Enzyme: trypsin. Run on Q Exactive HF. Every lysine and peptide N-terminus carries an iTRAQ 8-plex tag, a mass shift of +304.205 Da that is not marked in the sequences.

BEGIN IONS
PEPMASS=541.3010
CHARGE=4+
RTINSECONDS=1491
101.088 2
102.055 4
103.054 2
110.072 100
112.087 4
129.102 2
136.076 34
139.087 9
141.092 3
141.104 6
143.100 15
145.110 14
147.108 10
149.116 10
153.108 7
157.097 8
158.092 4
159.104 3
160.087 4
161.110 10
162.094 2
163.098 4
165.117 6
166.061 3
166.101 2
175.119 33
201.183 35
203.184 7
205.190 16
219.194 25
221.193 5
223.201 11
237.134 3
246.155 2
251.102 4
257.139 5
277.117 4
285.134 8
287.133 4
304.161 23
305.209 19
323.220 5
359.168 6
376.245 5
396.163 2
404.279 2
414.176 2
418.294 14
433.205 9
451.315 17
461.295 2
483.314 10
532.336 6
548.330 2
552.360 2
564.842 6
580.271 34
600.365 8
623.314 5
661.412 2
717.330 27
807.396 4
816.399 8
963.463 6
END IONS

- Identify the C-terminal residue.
  R, arginine.

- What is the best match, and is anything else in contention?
  LKDYAFVHFEER [very high]

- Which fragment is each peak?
  y1	175.119
y2	304.161
y3	433.205
y4	580.271
y5	717.330
y5(2+)	359.168
y6	816.399
y7	963.463
b1	418.294
b3(2+)	483.314
b4(2+)	564.842
b5(2+)	600.365
y1-NH3	158.092
y2-NH3	287.133
VH internal	237.134
HF-CO internal	257.139
FE internal	277.117
HF internal	285.134
HFE-H2O internal	396.163
HFE internal	414.176
KD internal	548.330
immonium E	102.055
immonium H	110.072
immonium R-NH3	112.087
immonium Y	136.076

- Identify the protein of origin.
  Heterogeneous nuclear ribonucleoprotein R (A0A3Q1FBT4), residues 373 to 384; the same sequence is also encoded elsewhere (other genes: 1).